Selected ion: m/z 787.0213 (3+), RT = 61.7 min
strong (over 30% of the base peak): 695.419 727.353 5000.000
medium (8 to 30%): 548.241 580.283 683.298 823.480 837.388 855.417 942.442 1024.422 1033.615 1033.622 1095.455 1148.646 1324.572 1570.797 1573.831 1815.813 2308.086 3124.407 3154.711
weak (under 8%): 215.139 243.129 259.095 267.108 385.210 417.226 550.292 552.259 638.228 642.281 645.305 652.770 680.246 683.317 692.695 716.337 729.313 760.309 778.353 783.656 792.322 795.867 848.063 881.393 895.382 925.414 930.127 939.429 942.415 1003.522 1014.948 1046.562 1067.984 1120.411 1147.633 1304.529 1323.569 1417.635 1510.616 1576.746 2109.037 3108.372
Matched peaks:
417.226 → y3+ +QNR
580.283 → y4+ +Y
727.353 → y5+ +F
855.417 → y6+ +Q
942.442 → y7+ +S
385.210 → b4+
642.281 → b6+ +C(cam)P
729.313 → b7+ +S
1304.529 → b12+
1417.635 → b13+ +L
925.414 → y7-NH3+
1014.948 → y17-NH3++
ID: AIEAC(cam)PSESTEELSQFYQNR (90%)
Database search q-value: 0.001
Order not shown by the fragments: A1-A4, C5-P6, E8-E12, Q18-R20

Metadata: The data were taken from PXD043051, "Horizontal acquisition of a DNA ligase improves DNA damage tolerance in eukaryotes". Species sampled: Adineta vaga. Recorded for this sample: material: whole animal soluble protein extract. Proteins were digested with trypsin. Measured on timsTOF Pro.